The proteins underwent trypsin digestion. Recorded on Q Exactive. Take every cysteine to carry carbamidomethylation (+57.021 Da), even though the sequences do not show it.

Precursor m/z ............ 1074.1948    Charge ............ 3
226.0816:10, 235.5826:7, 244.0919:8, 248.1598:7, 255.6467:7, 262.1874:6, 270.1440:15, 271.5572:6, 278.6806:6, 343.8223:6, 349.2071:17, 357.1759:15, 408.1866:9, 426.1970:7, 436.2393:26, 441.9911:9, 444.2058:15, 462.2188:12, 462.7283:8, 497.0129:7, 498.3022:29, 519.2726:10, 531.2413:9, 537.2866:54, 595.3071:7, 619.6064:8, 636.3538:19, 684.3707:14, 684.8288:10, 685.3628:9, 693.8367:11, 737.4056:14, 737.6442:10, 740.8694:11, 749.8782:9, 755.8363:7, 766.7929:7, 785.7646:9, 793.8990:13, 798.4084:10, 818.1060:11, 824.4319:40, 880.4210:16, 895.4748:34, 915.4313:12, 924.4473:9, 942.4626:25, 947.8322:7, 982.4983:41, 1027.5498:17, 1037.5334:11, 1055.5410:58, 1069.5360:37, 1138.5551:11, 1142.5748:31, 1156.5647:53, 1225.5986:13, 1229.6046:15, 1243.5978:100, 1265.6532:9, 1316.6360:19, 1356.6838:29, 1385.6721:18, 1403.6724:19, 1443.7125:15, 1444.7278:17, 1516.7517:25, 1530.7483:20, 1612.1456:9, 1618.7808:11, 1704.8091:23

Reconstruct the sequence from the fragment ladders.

The precursor sits at m/z 1074.1948 with charge 3+, so the neutral mass is 3219.563 Da.

y series, C-terminal end first, starting from the mass of water plus a proton (19.018):
y2 248.1598: +229.1420 = a mass that would fit K + T
y3 349.2071: +101.0473 = T
y4 436.2393: +87.0322 = S
y5 537.2866: +101.0473 = T
y6 636.3538: +99.0672 = V
y7 737.4056: +101.0518 = T
y8 824.4319: +87.0263 = S
y9 895.4748: +71.0429 = A
y10 982.4983: +87.0235 = S
y11 1069.5360: +87.0377 = S
y12 1156.5647: +87.0287 = S
y13 1243.5978: +87.0331 = S
y14 1356.6838: +113.0860 = L/I
y15 1443.7125: +87.0287 = S
y16 1530.7483: +87.0358 = S
y18 1704.8091: +174.0608 = maybe S + S
From the last y ion to the intact peptide (MH+): 1515.76 = a stretch that the mass alone does not identify

With a proton (1.007) as the starting point, the b ladder from the N-terminus reads:
b? 498.3022: +497.2949 = a stretch that the mass alone does not identify
b? 684.3707: +186.0685 = a mass that would fit W, or A + D, or E + G
b? 798.4084: +114.0377 = maybe N, or G + G
b? 942.4626: +144.0542 = a mass that would fit G + S
b? 1055.5410: +113.0784 = L/I
b? 1142.5748: +87.0338 = S
b? 1229.6046: +87.0298 = S
b? 1316.6360: +87.0314 = S
b? 1403.6724: +87.0364 = S
b? 1516.7517: +113.0793 = L/I

These singly charged ions give only part of the sequence: [497.2949][186.0685][114.0377][144.0542]LSSSSL[174.0608]SSLSSSSASTVTST[229.1420]. Mass does not tell L from I, so L stands for either.

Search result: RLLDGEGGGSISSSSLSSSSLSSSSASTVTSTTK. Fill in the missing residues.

RLLD accounts for the 497.2949 gap (calc. 497.296).
GE accounts for the 186.0685 gap (calc. 186.064).
GG accounts for the 114.0377 gap (calc. 114.043).
GS accounts for the 144.0542 gap (calc. 144.053).
SS accounts for the 174.0608 gap (calc. 174.064).
TK accounts for the 229.1420 gap (calc. 229.143).
Peptide mass: 3219.559 Da (calculated).

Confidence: almost certain
Fragment ions:
m/z 226.0816: internal-GEG-18
m/z 244.0919: internal-GEG
m/z 248.1598: y2
m/z 349.2071: y3
m/z 436.2393: y4
m/z 462.7283: b10-18(2+)
m/z 498.3022: b4
m/z 519.2726: y5-18
m/z 537.2866: y5
m/z 636.3538: y6
m/z 684.3707: b6
m/z 737.4056: y7
m/z 749.8782: b16-18(2+)
m/z 798.4084: b8
m/z 824.4319: y8
m/z 880.4210: b19-18(2+)
m/z 895.4748: y9
m/z 924.4473: b10-18
m/z 942.4626: b10
m/z 982.4983: y10
m/z 1027.5498: a11
m/z 1037.5334: b11-18
m/z 1055.5410: b11
m/z 1069.5360: y11
m/z 1138.5551: y12-18
m/z 1142.5748: b12
m/z 1156.5647: y12
m/z 1225.5986: y13-18
m/z 1229.6046: b13
m/z 1243.5978: y13
m/z 1316.6360: b14
m/z 1356.6838: y14
m/z 1385.6721: b15-18
m/z 1403.6724: b15
m/z 1443.7125: y15
m/z 1444.7278: y15 13C
m/z 1516.7517: b16
m/z 1530.7483: y16
m/z 1704.8091: y18